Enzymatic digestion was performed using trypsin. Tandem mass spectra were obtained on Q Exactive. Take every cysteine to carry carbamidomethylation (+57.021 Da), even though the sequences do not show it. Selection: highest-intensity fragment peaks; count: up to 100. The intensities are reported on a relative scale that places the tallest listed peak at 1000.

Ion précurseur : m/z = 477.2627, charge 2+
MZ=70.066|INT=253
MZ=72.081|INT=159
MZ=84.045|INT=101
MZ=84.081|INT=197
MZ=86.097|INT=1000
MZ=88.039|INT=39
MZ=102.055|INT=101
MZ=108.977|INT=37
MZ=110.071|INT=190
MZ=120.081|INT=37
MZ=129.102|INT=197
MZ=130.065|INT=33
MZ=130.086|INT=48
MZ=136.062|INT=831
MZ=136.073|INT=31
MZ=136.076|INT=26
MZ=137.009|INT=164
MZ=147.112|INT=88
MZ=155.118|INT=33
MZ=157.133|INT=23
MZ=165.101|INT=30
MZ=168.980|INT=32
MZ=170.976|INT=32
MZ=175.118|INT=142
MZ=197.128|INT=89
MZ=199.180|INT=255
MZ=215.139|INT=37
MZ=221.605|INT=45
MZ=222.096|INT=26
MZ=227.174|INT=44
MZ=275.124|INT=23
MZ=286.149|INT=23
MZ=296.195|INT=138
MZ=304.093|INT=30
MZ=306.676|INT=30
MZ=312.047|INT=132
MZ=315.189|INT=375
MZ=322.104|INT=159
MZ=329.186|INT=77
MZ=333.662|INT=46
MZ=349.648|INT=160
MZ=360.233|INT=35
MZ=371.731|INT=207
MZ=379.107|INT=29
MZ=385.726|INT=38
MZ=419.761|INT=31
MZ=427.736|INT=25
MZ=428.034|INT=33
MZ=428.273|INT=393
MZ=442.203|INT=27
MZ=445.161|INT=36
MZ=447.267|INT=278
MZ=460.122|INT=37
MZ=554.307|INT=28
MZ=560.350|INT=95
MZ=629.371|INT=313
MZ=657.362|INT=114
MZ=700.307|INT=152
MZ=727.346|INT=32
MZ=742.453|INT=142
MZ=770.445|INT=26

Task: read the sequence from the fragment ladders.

The precursor at m/z 477.2627 with charge 2+ has a neutral mass of 952.511 Da.

Series: y; read from: C-terminus; start: water plus a proton (19.018):
y1 175.118: +156.100 = R
y3 360.233: +185.115 = a gap, perhaps G + K
y4 447.267: +87.034 = S
y5 560.350: +113.083 = L/I
y6 727.346: +166.996 = S(+79.97)
Last y -> MH+ (whole peptide): 226.17 = tentatively L/I + L/I

So far the sequence reads [gap 226.17]S(ph)LS[gap 185.115]R, with masses in place of the unread parts. L stands for leucine or isoleucine, which have the same mass.

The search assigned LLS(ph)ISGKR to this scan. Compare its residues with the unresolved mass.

226.17 = LL (calculated 226.168)
185.115 = GK (calculated 185.116)
The peptide's calculated mass is 952.511 Da.

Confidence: confident
Ion assignments: 84.081 immonium K-NH3, 86.097 immonium L/I, 175.118 y1, 199.180 a2, 227.174 b2, 296.195 b3-H3PO4, 315.189 y6-H3PO4++, 360.233 y3, 371.731 y7-H3PO4++, 428.273 p-H3PO4++, 447.267 y4, 560.350 y5, 629.371 y6-H3PO4, 727.346 y6, 742.453 y7-H3PO4